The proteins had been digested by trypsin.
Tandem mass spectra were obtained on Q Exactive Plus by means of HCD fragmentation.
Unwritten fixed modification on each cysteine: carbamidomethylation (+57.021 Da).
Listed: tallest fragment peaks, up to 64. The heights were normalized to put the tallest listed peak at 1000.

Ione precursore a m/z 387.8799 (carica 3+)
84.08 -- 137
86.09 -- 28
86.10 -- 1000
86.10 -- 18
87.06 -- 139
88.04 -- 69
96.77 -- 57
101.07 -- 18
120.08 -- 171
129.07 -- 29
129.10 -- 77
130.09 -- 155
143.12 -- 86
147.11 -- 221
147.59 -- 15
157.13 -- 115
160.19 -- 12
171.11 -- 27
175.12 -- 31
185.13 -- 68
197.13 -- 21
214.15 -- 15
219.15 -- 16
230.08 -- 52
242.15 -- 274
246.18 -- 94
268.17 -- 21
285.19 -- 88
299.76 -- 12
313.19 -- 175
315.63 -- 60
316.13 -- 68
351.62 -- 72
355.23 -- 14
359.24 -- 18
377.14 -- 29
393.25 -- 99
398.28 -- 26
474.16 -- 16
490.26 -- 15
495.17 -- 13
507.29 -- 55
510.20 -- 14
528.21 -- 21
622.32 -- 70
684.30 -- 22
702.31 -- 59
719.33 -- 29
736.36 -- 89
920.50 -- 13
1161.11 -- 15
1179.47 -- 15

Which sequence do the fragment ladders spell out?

The precursor is at m/z 387.8799, its charge is 3+, and its neutral mass is 1160.618 Da.

Series: y; read from: C-terminus; start: water plus a proton (19.018):
y1 147.11: +128.09 = K
y2 246.18: +99.07 = V
y3 393.25: +147.07 = F
y4 507.29: +114.04 = N
y5 622.32: +115.03 = D
y6 736.36: +114.04 = N
Taking the last y ion from MH+ leaves 425.27 = a gap that this step does not resolve

b ladder, starting at 1.007 for a proton, read from the N-terminus:
b? 129.07: +128.06 = a gap that may be Q, or A + G (this step gives no order)
b? 242.15: +113.08 = L/I
b? 313.19: +71.04 = A

Across the two ladders, b 313.19 to the complement of y 736.36: 113.08 = L/I

These singly charged ions give only part of the sequence: [128.06]LALNDNFVK. L stands for leucine or isoleucine, which have the same mass.

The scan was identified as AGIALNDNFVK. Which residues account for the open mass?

AG weighs 128.059, for the gap of 128.06.
The peptide's calculated mass is 1160.619 Da.

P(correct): 99%
Ion assignments: {"84.08": "immonium K-NH3", "86.10": "immonium L/I", "87.06": "immonium N", "88.04": "immonium D", "101.07": "a2", "120.08": "immonium F", "129.07": "b2", "129.10": "y1-H2O", "130.09": "y1-NH3", "143.12": "GI-CO internal", "147.11": "y1", "157.13": "IA-CO internal", "171.11": "GI internal", "185.13": "IA internal", "197.13": "y3(2+)", "214.15": "a3", "230.08": "ND internal", "242.15": "b3", "246.18": "y2", "285.19": "a4", "313.19": "b4", "355.23": "GIAL internal", "377.14": "DNF internal", "393.25": "y3", "490.26": "y4-NH3", "507.29": "y4", "622.32": "y5", "719.33": "y6-NH3", "736.36": "y6"}